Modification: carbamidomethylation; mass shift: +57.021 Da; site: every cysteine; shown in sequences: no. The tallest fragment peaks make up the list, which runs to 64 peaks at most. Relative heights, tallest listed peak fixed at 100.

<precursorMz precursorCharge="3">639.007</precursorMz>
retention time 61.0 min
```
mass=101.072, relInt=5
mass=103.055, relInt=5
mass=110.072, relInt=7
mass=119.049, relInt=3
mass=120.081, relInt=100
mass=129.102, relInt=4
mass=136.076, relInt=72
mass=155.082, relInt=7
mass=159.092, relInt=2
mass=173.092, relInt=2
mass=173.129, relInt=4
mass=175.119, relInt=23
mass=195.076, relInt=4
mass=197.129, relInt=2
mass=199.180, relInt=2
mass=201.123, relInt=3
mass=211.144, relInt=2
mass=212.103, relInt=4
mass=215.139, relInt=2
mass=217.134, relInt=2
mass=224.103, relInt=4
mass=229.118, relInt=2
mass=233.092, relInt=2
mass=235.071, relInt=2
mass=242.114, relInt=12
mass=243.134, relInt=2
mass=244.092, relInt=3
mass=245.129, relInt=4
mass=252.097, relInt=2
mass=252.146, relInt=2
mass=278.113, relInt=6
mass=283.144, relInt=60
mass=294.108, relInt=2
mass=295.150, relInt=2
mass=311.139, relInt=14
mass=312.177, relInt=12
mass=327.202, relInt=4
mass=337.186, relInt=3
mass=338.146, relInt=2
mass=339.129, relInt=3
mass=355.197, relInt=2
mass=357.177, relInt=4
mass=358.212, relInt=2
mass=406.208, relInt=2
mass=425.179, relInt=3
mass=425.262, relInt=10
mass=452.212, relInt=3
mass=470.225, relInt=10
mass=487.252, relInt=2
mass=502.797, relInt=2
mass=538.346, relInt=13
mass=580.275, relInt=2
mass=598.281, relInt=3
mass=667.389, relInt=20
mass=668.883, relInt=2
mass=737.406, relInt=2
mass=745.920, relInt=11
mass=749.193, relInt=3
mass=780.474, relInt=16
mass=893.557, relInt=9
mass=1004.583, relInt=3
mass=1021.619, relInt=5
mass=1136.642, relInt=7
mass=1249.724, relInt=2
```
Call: FYNPGSLDQLLELLHR - confident, 99%
Mods: none; Theoretical neutral mass: 1913.9999 Da; Matched intensity: 87%; Bond coverage: 13 of 15; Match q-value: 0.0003; Observed mass: 1913.999 Da; Order not fixed by the main ion series: F1-Y2, P4-G5
Explained peaks: 175.119 [y1]; 312.177 [y2]; 425.262 [y3]; 538.346 [y4]; 667.389 [y5]; 780.474 [y6]; 893.557 [y7]; 1021.619 [y8]; 1136.642 [y9]; 1249.724 [y10]; 668.883 [y11^2]; 745.920 [y13^2]; 311.139 [b2]; 425.179 [b3]; 295.150 [y2-17]; 1004.583 [y8-17]; 502.797 [y8-17^2]; 737.406 [y13-17^2]; 283.144 [a2]; 155.082 [internal PG]; 173.129 [internal SL-28]; 201.123 [internal SL]; 212.103 [internal NP]; 215.139 [internal LE-28]; 224.103 [internal PGS-18]; 229.118 [internal LD]; 242.114 [internal PGS]; 243.134 [internal LE]; 244.092 [internal DQ]; 278.113 [internal YN]; 355.197 [internal PGSL]; 357.177 [internal LDQ]; 470.225 [internal PGSLD]; 598.281 [internal PGSLDQ]; 101.072 [Imm-Q]; 110.072 [Imm-H]; 120.081 [Imm-F]; 136.076 [Imm-Y]

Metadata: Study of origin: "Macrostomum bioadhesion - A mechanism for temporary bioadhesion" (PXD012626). The sample is from Macrostomum lignano. Sample details: strain: DV1. The peptides result from digestion with trypsin. Acquisition: HCD on Q Exactive.